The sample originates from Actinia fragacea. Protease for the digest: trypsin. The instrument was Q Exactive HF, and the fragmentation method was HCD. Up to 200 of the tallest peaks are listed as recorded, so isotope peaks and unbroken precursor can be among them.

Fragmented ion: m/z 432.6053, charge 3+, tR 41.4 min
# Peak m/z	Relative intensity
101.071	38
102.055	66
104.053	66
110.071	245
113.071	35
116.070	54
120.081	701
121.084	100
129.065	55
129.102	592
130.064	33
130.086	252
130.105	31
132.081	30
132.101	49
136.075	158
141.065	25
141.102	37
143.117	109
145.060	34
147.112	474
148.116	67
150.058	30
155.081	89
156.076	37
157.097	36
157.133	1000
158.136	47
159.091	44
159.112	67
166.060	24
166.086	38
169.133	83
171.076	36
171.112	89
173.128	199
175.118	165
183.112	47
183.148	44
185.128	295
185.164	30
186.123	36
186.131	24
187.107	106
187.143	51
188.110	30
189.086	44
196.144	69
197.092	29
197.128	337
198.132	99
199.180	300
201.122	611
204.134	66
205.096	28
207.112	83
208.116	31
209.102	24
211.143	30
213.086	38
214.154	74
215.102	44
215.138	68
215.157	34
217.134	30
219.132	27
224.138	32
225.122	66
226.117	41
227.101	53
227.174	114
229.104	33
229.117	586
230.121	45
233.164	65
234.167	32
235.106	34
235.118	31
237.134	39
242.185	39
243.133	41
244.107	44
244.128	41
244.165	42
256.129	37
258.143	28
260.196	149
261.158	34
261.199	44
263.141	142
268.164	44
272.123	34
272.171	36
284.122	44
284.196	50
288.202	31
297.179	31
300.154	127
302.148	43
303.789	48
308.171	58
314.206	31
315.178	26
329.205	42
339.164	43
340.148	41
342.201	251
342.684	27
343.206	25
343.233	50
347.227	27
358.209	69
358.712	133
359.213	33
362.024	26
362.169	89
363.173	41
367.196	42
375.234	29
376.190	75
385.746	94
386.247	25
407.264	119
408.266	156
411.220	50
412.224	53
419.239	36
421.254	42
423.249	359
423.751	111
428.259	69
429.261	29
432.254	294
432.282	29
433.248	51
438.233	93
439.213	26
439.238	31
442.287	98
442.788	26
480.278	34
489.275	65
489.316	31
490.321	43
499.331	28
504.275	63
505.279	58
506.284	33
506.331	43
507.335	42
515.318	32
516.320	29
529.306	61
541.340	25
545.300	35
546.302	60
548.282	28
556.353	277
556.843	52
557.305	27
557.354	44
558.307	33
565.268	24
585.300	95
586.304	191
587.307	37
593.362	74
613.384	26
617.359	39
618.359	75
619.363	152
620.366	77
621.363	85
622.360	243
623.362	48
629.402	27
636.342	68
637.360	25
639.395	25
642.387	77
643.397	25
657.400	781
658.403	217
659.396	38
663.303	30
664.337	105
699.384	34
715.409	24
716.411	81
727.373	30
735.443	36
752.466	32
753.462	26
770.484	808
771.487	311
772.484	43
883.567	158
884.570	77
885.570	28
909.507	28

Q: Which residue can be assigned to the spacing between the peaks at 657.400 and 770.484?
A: The interval measures 113.084 and matches leucine or isoleucine (L/I), residue mass 113.084.

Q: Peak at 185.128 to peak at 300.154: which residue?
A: The gap amounts to 115.026; the matching residue is aspartate (D) at residue mass 115.027.

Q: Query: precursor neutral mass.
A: 1294.794 Da; that is (m/z − 1.00728) times 3.

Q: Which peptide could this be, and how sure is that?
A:
#1 ALDLIITGRPVK, 99%

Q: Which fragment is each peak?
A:
157.133,a2
770.484,y7
657.400,y6
129.102,y1-H2O
147.112,y1
771.487,y7+i
185.128,b2
556.353,y5
130.086,y1-NH3
342.201,LDL internal
658.403,y6+i
883.567,y8
300.154,b3
442.287,y8²⁺
385.746,y7²⁺
884.570,y8+i
428.259,ITGR internal
148.116,y1+i
343.233,y3
158.136,a2+i
557.354,y5+i
490.321,y9-NH3²⁺
772.484,y7+2i
329.205,y6²⁺
130.105,y1-H2O+i
429.261,ITGR internal+i
499.331,y4
885.570,y8+2i
442.788,y8²⁺+i
315.178,TGR internal
343.206,LDL internal+i
386.247,y7²⁺+i
186.131,b2+i

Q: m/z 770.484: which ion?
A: mz=770.484; ion=y7; description=the last 7 residues (ITGRPVK), charge 1+

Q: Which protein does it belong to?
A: Uncharacterized protein LOC116295133 (LOC116295133, A0A6P8I1G1, Actinia tenebrosa), residues 185 to 196.

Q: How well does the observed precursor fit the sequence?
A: Calculated m/z 432.6064 implies an error of -2.5 ppm.

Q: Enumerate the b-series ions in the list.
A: b2 and b3.